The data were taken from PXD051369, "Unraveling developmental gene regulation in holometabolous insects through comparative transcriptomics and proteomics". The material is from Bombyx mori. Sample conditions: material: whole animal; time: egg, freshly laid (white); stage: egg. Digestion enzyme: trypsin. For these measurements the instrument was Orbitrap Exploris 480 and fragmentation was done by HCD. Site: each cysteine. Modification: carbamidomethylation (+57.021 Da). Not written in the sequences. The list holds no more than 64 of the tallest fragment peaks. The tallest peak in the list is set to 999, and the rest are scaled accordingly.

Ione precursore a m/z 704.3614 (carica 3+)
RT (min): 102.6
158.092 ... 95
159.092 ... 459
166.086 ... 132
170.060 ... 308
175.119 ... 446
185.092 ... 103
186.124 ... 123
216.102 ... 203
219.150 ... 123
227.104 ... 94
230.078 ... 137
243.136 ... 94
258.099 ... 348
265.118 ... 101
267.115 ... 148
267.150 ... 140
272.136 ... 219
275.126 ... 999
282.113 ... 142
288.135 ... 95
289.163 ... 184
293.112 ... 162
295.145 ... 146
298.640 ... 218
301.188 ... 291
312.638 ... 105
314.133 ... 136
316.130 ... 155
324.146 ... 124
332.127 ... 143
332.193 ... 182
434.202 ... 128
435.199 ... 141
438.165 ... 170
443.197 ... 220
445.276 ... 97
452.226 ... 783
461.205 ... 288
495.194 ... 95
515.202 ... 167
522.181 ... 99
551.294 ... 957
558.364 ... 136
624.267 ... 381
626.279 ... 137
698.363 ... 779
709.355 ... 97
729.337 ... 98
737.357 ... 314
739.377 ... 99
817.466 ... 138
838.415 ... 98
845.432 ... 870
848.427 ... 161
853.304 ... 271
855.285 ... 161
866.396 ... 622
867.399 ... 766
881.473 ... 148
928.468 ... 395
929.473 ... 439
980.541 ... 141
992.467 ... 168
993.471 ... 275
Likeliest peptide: WELQSEHGDLVCVLINAK (very likely, 90%)
Modifications: only the fixed ones | Explained intensity: 13% | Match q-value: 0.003 | Residues whose order the peaks leave open: W1-E2, L3-V11, C12-V13, N16-K18
Matched peaks:
158.092 ... 95 <?>
159.092 ... 459 <W immonium>
166.086 ... 132 <?>
170.060 ... 308 <?>
175.119 ... 446 <?>
185.092 ... 103 <?>
186.124 ... 123 <?>
216.102 ... 203 <?>
219.150 ... 123 <?>
227.104 ... 94 <?>
230.078 ... 137 <?>
243.136 ... 94 <?>
258.099 ... 348 <?>
265.118 ... 101 <?>
267.115 ... 148 <?>
267.150 ... 140 <?>
272.136 ... 219 <?>
275.126 ... 999 <?>
282.113 ... 142 <?>
288.135 ... 95 <a2>
289.163 ... 184 <?>
293.112 ... 162 <?>
295.145 ... 146 <?>
298.640 ... 218 <?>
301.188 ... 291 <?>
312.638 ... 105 <?>
314.133 ... 136 <?>
316.130 ... 155 <b2>
324.146 ... 124 <?>
332.127 ... 143 <?>
332.193 ... 182 <y3>
434.202 ... 128 <?>
435.199 ... 141 <?>
438.165 ... 170 <?>
443.197 ... 220 <?>
445.276 ... 97 <y4>
452.226 ... 783 <?>
461.205 ... 288 <?>
495.194 ... 95 <?>
515.202 ... 167 <?>
522.181 ... 99 <?>
551.294 ... 957 <?>
558.364 ... 136 <y5>
624.267 ... 381 <?>
626.279 ... 137 <?>
698.363 ... 779 <prec-H2O+++>
709.355 ... 97 <?>
729.337 ... 98 <?>
737.357 ... 314 <?>
739.377 ... 99 <?>
817.466 ... 138 <y7>
838.415 ... 98 <?>
845.432 ... 870 <?>
848.427 ... 161 <?>
853.304 ... 271 <?>
855.285 ... 161 <?>
866.396 ... 622 <?>
867.399 ... 766 <?>
881.473 ... 148 <?>
928.468 ... 395 <?>
929.473 ... 439 <?>
980.541 ... 141 <?>
992.467 ... 168 <?>
993.471 ... 275 <?>